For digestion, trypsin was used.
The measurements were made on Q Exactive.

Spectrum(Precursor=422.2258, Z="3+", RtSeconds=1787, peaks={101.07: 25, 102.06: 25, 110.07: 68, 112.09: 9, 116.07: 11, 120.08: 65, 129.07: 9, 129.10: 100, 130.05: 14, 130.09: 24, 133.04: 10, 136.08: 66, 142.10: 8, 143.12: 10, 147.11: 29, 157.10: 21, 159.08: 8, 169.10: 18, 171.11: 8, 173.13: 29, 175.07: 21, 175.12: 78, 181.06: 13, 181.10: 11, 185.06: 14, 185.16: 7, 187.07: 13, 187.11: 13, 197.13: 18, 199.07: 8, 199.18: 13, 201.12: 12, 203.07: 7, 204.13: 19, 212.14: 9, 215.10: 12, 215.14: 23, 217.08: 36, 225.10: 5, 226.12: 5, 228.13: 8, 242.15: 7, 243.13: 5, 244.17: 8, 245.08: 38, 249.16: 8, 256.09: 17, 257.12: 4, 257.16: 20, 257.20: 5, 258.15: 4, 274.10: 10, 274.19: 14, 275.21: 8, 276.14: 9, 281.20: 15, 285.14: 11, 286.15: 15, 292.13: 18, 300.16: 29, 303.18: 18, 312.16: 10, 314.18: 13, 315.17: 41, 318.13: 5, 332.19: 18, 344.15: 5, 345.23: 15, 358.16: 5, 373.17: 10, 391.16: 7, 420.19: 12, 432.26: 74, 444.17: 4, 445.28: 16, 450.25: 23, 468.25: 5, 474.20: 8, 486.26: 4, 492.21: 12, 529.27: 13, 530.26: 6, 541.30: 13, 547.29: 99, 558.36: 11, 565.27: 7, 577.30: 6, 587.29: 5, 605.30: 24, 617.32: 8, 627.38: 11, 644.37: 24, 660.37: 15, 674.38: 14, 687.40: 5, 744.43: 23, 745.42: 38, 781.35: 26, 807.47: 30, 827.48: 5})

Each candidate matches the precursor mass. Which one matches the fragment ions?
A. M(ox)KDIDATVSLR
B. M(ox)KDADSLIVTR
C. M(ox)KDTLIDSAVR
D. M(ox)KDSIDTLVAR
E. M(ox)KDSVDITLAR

M(ox)KDTLIDSAVR, choice C.

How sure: 99%
Identified fragments: 112.09: imm. R-17 | 175.12: y(1) | 212.14: b(2)-64 | 256.09: int. DSA-18 | 257.16: y(2)-17 | 258.15: int. SAV | 274.10: int. DSA | 274.19: y(2) | 276.14: b(2) | 345.23: y(3) | 373.17: int. DSAV | 391.16: b(3) | 432.26: y(4) | 474.20: b(4)-18 | 486.26: y(9)-18^2 | 492.21: b(4) | 529.27: y(5)-18 | 541.30: b(5)-64 | 547.29: y(5) | 577.30: a(5) | 587.29: b(5)-18 | 605.30: b(5) | 660.37: y(6)
Apparently also in the isolation window: VGELLQGK/2 at m/z 422.25, with 147.11: y(1) | 157.10: b(2) | 204.13: y(2) | 332.19: y(3) | 445.28: y(4) | 558.36: y(5) | 687.40: y(6) | 744.43: y(7)